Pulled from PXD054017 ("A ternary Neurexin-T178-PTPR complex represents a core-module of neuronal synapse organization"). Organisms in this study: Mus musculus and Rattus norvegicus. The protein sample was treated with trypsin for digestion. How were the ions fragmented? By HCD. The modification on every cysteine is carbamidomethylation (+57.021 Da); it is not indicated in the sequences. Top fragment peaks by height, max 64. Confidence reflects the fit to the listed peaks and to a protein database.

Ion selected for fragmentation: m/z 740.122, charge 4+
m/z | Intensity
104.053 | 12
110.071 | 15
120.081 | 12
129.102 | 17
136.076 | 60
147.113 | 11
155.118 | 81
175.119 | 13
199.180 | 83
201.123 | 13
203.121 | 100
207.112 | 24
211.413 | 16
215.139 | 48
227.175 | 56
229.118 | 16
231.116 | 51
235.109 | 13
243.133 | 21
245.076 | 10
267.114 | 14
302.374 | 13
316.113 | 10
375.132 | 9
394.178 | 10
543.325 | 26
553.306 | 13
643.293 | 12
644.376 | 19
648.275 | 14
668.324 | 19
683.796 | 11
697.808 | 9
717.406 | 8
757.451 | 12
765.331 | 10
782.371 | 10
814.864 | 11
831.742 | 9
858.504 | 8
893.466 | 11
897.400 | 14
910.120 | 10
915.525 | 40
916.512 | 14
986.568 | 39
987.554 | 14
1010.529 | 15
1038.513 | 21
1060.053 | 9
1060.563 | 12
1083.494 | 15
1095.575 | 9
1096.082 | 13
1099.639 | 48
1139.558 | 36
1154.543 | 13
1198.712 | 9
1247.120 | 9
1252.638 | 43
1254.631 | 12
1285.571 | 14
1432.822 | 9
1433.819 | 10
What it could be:
1) VMYAN(+0.98)GMAVSFHSEPHVLAGTITPTIGR (probable)
Backbone bonds with an ion: 17 of 27
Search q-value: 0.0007
Protein match: Teneurin-2 (Tenm2, Q9WTS5)
Residues: 1768-1795
Organism: Mus musculus
Observed mass: 2956.459 Da
Interpreted peaks: 104.053 imm(M); 110.071 imm(H); 120.081 imm(F); 136.076 imm(Y); 175.119 y1; 203.121 a2; 207.112 int YA-CO; 215.139 int TI; 231.116 b2; 235.109 int YA; 375.132 int AN(+0.98)GM; 394.178 b3; 543.325 y5; 644.376 y6; 757.451 y7; 831.742 y24^3; 858.504 y8; 893.466 y17^2; 915.525 y9; 986.568 y10; 1010.529 y19^2; 1060.053 y20^2; 1060.563 y20^2 M+1; 1095.575 y21^2; 1096.082 y21^2 M+1; 1099.639 y11; 1198.712 y12; 1247.120 y24^2; 1432.822 y14; 1433.819 y14 M+1